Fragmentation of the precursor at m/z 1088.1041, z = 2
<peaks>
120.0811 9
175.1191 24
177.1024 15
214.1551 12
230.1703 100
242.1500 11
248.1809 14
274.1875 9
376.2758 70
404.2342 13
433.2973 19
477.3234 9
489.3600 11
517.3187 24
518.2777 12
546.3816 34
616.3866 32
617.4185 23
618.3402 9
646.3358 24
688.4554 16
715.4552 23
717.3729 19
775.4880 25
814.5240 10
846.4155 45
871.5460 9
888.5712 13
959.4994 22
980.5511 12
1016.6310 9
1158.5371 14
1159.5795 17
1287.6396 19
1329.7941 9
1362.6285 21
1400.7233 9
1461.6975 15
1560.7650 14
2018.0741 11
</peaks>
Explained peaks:
internal QL-CO	214.1551
whole tag	230.1703
internal QL	242.1500
y1	376.2758
y2	489.3600
b4	518.2777
y3	546.3816
y4	617.4185
a5	618.3402
b5	646.3358
y5	688.4554
b6	717.3729
y6	775.4880
b7	846.4155
y7-NH3	871.5460
y7	888.5712
b8	959.4994
y8	1016.6310
b10	1159.5795
b11	1287.6396
y11	1329.7941
b12	1400.7233
Putative IDs:
#1 [TMT6plex]-GSGSQAELEAQLSAAGLK[TMT6plex], 0.99
Modifications: a TMT 6/10/11-plex tag on the N-terminus and a TMT 6/10/11-plex tag on K18
Formula: C87[13C]8H161N23[15N]2O32
Intensity explained: 64%
Bond coverage: 13 of 17
Species: Synechococcus elongatus
Residues whose order the peaks leave open: G1-S4, E9-A10

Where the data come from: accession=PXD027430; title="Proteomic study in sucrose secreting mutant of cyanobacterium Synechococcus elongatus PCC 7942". Sampled organism(s): Synechococcus elongatus PCC 7942 = FACHB-805. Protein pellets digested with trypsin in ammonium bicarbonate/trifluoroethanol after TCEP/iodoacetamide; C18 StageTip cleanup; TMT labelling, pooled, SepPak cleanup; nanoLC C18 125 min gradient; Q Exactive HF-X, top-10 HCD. Recorded for this sample: strain: PCC 7942. Protease for the digest: trypsin.